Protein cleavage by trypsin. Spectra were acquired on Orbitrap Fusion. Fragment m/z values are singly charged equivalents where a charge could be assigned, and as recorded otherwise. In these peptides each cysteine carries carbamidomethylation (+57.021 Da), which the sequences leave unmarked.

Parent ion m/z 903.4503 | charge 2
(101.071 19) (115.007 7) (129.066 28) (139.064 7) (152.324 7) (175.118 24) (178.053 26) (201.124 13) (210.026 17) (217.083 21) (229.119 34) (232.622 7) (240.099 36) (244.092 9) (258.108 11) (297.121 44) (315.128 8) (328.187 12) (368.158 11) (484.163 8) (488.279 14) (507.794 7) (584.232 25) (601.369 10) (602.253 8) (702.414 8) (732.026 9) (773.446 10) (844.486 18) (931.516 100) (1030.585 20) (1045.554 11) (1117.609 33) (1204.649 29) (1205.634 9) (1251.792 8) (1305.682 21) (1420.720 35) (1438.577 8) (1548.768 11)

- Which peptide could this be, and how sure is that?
  #1 EQGADTSSVSAATIEAIR	confident, 99%

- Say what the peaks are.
  175.12 -> y1, 488.28 -> y4, 601.37 -> y5, 702.41 -> y6, 773.45 -> y7, 844.49 -> y8, 931.52 -> y9, 1030.59 -> y10, 1117.61 -> y11, 1204.65 -> y12, 1305.68 -> y13, 1420.72 -> y14, 1548.77 -> y16, 258.11 -> b2, 315.13 -> b3, 240.10 -> b2-H2O, 297.12 -> b3-H2O, 368.16 -> b4-H2O, 484.16 -> b5-NH3, 584.23 -> b6-H2O, 129.07 -> int GA, 217.08 -> int DT, 244.09 -> int GAD, 101.07 -> immonium Q

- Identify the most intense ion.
  m/z 931.516, ion y9, the last 9 residues (SAATIEAIR), charge 1+.

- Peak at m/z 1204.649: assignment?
  m/z 1204.649 is identified as y12, representing the last 12 residues (SSVSAATIEAIR), charge 1+.

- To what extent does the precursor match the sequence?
  Taking 903.4474 as the calculated m/z, the error equals +3.2 ppm.

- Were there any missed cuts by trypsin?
  No missed sites.